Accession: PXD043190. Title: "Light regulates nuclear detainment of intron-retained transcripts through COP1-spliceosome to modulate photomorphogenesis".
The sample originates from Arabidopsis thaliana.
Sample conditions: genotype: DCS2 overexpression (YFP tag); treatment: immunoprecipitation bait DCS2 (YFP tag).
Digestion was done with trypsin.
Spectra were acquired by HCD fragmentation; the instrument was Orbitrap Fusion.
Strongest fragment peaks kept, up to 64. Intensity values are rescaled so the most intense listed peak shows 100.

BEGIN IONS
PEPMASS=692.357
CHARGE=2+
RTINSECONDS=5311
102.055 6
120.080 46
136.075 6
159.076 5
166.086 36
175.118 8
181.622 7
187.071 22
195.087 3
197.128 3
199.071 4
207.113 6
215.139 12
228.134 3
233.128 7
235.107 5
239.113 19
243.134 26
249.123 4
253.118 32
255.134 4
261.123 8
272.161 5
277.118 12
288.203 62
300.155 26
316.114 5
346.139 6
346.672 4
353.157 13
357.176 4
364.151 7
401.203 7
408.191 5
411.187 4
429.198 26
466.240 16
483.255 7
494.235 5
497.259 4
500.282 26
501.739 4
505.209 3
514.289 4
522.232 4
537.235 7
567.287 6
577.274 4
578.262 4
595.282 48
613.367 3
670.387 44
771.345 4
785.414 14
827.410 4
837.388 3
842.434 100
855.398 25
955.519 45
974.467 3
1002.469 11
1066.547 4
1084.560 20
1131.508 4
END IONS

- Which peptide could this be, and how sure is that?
  GEIEIGDGLPDIR 0.99

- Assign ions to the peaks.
  y1 +R at 175.118, y2 +I at 288.203, y4 +PD at 500.282, y5 +L at 613.367, y6 +G at 670.387, y7 +D at 785.414, y8 +G at 842.434, y9 +I at 955.519, y10 +E at 1084.560, b2 +GE at 187.071, b3 +I at 300.155, b4 +E at 429.198, b8 at 771.345, y4-17 at 483.255, y10-18 at 1066.547, b4-18 at 411.187, a2 at 159.076, a3 at 272.161, a4 at 401.203, int(EI-28) at 215.139, int(EI) at 243.134, E immonium at 102.055

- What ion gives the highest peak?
  m/z 842.434 is assigned as y8, that is, the last 8 residues (GDGLPDIR), charge 1+.

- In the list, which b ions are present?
  b2, b3, b4 and b8.

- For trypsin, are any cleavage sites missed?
  None were missed.